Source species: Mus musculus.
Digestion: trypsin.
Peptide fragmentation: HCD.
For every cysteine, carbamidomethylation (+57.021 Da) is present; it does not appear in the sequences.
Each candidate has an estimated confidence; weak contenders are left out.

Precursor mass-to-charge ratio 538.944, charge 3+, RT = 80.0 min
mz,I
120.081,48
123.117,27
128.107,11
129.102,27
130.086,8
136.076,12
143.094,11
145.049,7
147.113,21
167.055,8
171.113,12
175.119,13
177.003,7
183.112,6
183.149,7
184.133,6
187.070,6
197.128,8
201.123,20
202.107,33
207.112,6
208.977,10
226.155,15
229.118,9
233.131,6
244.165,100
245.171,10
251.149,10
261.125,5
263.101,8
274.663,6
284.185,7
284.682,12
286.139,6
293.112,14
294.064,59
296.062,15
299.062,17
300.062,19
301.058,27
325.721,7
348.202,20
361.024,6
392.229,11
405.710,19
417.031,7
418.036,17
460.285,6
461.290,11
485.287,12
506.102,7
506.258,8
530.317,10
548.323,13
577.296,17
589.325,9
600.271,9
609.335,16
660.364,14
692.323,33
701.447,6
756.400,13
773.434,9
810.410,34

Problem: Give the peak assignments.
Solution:
120.081  imm. F
129.102  y1-H2O
130.086  y1-NH3
147.113  y1
183.149  a2
226.155  y2-H2O
244.165  y2
274.663  b5^2
348.202  b3
405.710  b7^2
461.290  b4
506.258  y4
548.323  b5
577.296  y5
692.323  y6
810.410  b7

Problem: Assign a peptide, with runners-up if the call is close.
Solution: PIHLSFDIDAFDPK, confident

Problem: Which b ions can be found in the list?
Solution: b3, b4, b5 and b7.

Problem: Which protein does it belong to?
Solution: Arginase-2, mitochondrial (Arg2, O08691), residues 245 to 258.